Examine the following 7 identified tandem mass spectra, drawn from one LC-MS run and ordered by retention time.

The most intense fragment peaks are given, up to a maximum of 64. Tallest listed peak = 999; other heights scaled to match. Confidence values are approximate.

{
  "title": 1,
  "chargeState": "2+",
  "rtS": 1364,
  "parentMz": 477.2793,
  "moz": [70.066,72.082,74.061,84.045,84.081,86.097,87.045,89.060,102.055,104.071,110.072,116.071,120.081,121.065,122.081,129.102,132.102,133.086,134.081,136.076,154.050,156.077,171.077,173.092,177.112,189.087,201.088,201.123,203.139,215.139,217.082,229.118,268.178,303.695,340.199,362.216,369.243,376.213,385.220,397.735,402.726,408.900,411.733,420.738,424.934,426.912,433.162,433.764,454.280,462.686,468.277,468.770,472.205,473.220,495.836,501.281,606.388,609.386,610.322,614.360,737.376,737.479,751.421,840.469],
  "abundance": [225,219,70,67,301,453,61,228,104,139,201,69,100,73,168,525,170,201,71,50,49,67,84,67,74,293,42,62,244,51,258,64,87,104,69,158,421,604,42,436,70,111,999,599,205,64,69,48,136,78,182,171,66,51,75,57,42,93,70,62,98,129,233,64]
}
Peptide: SEKRLHAL, probability 99%
Mods: none
Formula: C41H72N14O12
Calculated mass: 952.5454 Da
Observed mass: 952.544 Da
Peak identities: 411.733 (b7^2); 376.213 (b6^2); 86.097 (L/I immonium); 369.243 (y6^2); 84.081 (K-NH3 immonium); 189.087 (a2); 217.082 (b2); 203.139 (y2); 751.421 (b6); 110.072 (H immonium); 468.277 (prec-H2O^2); 468.770 (prec-NH3^2); 132.102 (y1); 737.479 (y6); 102.055 (E immonium); 609.386 (y5); 402.726 (b7-H2O^2); 340.199 (y3); 84.045 (E-H2O immonium); 614.360 (b5); 501.281 (b4); 433.764 (y7^2)

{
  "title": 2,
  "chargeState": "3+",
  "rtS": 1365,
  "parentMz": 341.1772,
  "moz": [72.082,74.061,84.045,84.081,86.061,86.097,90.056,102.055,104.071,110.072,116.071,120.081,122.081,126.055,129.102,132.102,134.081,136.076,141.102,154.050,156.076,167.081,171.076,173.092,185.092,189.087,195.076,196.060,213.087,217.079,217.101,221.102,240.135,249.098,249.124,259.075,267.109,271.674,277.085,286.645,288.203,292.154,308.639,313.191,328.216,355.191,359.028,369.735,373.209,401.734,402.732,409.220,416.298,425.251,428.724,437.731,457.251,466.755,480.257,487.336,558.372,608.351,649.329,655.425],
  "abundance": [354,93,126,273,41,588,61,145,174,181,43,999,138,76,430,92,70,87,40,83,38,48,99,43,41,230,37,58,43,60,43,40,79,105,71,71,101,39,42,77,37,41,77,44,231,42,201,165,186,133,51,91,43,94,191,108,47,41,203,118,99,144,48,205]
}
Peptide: FEHKASRF, probability 99%
Mods: none
Formula: C47H68N14O12
Calculated mass: 1020.5141 Da
Observed mass: 1020.510 Da
Peak identities: 120.081 (F immonium); 84.081 (K-NH3 immonium); 480.257 (y4); 428.724 (b7^2); 373.209 (y6^2); 110.072 (H immonium); 102.055 (E immonium); 608.351 (y5); 84.045 (E-H2O immonium); 437.731 (y7^2); 409.220 (y3); 249.124 (a2); 292.154 (y7^3)
Probably mixed in: SEM[+15.9949]PAAKRL, 3+, precursor 340.18. Ions: 132.102 (y1); 288.203 (y2); 416.298 (y3); 487.336 (y4); 558.372 (y5); 655.425 (y6)

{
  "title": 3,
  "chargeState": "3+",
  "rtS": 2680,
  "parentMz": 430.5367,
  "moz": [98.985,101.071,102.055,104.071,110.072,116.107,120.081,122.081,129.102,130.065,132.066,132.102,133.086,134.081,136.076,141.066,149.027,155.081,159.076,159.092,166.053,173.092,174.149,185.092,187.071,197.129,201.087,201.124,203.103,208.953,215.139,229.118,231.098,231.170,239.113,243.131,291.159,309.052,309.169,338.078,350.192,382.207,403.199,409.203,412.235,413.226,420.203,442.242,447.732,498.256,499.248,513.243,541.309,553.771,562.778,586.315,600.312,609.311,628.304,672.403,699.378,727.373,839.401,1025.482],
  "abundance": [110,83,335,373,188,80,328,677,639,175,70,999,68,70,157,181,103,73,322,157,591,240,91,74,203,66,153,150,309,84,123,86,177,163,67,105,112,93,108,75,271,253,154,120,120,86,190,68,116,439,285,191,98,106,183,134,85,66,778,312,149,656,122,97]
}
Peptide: TETHVRDWVM[+15.9949], probability 90%
Mods: oxidation on M10
Formula: C55H84N16O18S
Calculated mass: 1288.5870 Da
Observed mass: 1288.588 Da
Peak identities: 166.053 (y1); 102.055 (E immonium); 203.103 (a2); 513.243 (b8^2); 420.203 (b7^2); 110.072 (H immonium); 562.778 (b9^2); 231.098 (b2); 159.092 (W immonium); 201.124 (y2-CH4SO); 839.401 (b7); 409.203 (prec-CH4SO^3); 553.771 (b9-H2O^2); 1025.482 (b8)

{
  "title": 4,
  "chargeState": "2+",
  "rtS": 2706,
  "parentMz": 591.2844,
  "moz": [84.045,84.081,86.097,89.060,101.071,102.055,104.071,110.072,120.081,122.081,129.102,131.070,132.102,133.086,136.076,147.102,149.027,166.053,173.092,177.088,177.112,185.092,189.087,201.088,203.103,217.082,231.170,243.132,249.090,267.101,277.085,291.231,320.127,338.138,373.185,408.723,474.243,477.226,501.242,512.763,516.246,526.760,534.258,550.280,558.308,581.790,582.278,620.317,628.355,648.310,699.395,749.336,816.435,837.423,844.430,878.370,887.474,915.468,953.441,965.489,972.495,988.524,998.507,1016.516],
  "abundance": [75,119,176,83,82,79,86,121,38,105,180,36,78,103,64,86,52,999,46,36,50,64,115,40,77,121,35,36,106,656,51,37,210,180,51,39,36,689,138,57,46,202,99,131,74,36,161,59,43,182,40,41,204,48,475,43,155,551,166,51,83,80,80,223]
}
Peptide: SEQRFPVATM[+15.9949], probability 99%
Mods: oxidation on M10
Formula: C50H80N14O17S
Calculated mass: 1180.5547 Da
Observed mass: 1180.554 Da
Peak identities: 166.053 (y1); 267.101 (y2); 915.468 (b8); 844.430 (b7); 1016.516 (b9); 320.127 (y3-H2O); 816.435 (a7); 648.310 (b5); 338.138 (y3); 582.278 (prec-H2O^2); 887.474 (a8); 501.242 (b4); 217.082 (b2); 189.087 (a2); 249.090 (y2-H2O); 534.258 (y5); 101.071 (Q immonium); 988.524 (a9); 998.507 (b9-H2O); 102.055 (E immonium); 203.103 (y2-CH4SO); 84.045 (E-H2O immonium); 620.317 (a5); 373.185 (b6^2); 965.489 (y8); 837.423 (y7); 516.246 (y5-H2O); 173.092 (internal-AT); 120.081 (F immonium); 474.243 (y8-H2O^2)

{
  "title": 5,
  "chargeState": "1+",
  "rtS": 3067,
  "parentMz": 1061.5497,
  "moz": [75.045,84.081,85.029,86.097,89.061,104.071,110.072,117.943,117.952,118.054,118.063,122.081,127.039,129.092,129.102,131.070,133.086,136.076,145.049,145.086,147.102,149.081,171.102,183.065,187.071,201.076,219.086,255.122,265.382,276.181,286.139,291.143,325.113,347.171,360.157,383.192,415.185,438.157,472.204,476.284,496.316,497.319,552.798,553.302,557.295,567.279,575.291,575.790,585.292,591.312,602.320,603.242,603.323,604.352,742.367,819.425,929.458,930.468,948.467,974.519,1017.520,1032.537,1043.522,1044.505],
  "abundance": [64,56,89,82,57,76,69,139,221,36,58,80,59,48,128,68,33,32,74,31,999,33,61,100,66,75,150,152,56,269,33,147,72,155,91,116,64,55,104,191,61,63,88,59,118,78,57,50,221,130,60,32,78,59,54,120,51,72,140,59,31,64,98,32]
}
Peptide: LEVEDRTSL, probability 90%
Mods: none
Formula: C44H76N12O18
Calculated mass: 1060.5401 Da
Observed mass: 1060.542 Da
Peak identities: 476.284 (y4); 948.467 (y8); 591.312 (y5); 819.425 (y7); 86.097 (L/I immonium); 742.367 (b6)

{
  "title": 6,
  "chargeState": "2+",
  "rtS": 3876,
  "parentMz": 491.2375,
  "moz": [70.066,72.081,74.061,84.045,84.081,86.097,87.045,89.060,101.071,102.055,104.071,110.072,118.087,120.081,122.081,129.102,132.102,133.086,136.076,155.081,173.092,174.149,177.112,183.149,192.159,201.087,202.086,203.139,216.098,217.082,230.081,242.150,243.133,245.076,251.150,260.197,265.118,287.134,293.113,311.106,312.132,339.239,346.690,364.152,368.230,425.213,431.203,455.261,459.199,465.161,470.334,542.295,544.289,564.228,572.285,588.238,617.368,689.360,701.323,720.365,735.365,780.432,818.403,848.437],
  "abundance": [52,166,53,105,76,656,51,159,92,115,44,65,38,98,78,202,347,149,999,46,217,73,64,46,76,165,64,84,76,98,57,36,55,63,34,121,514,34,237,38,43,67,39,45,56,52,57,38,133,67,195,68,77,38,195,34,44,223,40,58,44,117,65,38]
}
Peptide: YEFSSHIV, probability 99%
Mods: none
Formula: C46H64N10O14
Calculated mass: 980.4603 Da
Observed mass: 980.460 Da
Peak identities: 136.076 (Y immonium); 86.097 (L/I immonium); 265.118 (a2); 293.113 (b2); 689.360 (y6); 72.081 (V immonium); 459.199 (internal-FSSH); 102.055 (E immonium); 84.045 (E-H2O immonium); 120.081 (F immonium); 542.295 (y5); 110.072 (H immonium); 818.403 (y7); 368.230 (y3); 425.213 (internal-SSHI); 364.152 (internal-EFS); 312.132 (internal-SSH); 118.087 (y1); 455.261 (y4); 251.150 (internal-HI)

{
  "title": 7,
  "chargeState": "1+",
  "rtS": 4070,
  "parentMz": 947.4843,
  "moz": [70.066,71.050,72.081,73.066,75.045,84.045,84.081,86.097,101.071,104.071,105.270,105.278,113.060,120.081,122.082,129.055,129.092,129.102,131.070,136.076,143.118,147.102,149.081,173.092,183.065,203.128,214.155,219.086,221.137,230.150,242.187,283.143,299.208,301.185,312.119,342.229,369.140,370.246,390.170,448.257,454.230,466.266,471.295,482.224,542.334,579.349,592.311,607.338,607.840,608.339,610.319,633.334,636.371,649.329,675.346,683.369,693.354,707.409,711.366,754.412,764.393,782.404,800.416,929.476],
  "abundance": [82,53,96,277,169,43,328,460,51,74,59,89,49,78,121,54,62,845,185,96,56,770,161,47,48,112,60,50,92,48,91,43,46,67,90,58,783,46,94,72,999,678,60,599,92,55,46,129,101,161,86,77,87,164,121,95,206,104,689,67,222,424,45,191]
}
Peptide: [-17.0265]-QEAGIKTAF, probability 99%
Mods: cyclisation to pyroglutamate on the N-terminus
Formula: C43H66N10O14
Calculated mass: 946.4760 Da
Observed mass: 946.477 Da
Peak identities: 454.230 (a5); 369.140 (b4); 711.366 (b7); 466.266 (y4); 482.224 (b5); 86.097 (L/I immonium); 782.404 (b8); 84.081 (K-NH3 immonium); 764.393 (b8-H2O); 693.354 (b7-H2O); 929.476 (prec-H2O); 707.409 (y7); 683.369 (a7); 242.187 (internal-IK); 312.119 (b3); 636.371 (y6); 610.319 (b6); 120.081 (F immonium); 448.257 (y4-H2O); 301.185 (internal-KTA); 754.412 (a8); 579.349 (y5); 101.071 (Q immonium); 230.150 (internal-KT); 173.092 (internal-TA); 370.246 (internal-AGIK); 299.208 (internal-GIK); 592.311 (b6-H2O); 84.045 (a1)

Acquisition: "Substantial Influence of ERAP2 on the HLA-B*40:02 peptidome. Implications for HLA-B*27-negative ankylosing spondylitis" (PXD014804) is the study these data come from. Organism of origin: Homo sapiens. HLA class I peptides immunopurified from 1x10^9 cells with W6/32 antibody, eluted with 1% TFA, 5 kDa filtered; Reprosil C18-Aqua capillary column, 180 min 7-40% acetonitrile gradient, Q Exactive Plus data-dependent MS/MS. Recorded for this sample: strain: HMy2.C1R transfected with HLA-B*40:02; material: B lymphoblastoid cells; extract: HLA class I-bound peptides (W6/32 immunoaffinity, acid elution). Protease: none. Acquired with HCD fragmentation.